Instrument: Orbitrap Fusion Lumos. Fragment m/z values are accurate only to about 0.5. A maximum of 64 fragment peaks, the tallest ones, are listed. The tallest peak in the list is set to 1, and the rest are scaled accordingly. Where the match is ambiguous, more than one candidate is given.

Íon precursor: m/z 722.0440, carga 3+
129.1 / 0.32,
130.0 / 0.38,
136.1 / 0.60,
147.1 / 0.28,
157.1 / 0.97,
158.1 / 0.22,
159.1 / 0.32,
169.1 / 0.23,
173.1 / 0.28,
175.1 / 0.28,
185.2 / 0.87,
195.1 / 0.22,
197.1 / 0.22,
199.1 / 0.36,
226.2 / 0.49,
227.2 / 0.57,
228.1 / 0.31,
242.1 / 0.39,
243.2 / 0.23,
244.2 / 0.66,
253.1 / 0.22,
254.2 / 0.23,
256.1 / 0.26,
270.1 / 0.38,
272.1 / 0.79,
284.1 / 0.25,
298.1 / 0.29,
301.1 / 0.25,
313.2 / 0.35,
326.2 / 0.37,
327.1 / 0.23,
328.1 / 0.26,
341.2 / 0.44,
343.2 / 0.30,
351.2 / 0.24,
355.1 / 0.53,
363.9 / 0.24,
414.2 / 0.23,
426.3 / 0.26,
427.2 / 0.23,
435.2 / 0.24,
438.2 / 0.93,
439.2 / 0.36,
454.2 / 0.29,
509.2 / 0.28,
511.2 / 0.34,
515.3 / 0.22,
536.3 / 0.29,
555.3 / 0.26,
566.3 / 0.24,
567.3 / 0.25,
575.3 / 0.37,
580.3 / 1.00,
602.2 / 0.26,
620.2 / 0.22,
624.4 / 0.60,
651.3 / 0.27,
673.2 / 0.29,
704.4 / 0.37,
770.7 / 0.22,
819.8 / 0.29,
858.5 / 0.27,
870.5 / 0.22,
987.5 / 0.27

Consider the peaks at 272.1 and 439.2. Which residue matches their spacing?
Spacing 167.1 -> serine (S) with phosphorylation, residue mass 167.0.

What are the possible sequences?
* ALAGLTPEVQVEGLLHPS[+79.9663]PR (near certain)

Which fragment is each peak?
y1 at 175.1, y2 at 272.1, y3 at 439.2, y4 at 536.3, y5 at 673.2, y15+++ at 580.3, b2 at 185.2, b3 at 256.1, b4 at 313.2, b5 at 426.3, b7 at 624.4, y2-H2O at 254.2, y3-H3PO4 at 341.2, y5-H3PO4 at 575.3, y8-H3PO4 at 858.5, a2 or y1-H2O at 157.1, y4-H3PO4 or y11+++ at 438.2, y14-H3PO4++ or y13++ at 770.7

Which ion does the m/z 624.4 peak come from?
At m/z 624.4: b7, corresponding to the first 7 residues (ALAGLTP), charge 1+.

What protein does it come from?
Single-strand selective monofunctional uracil DNA glycosylase (Smug1, Q6P5C5), residues 226 to 245.

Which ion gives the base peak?
mz=580.3; ion=y15+++; description=the last 15 residues (TPEVQVEGLLHPSPR), charge 3+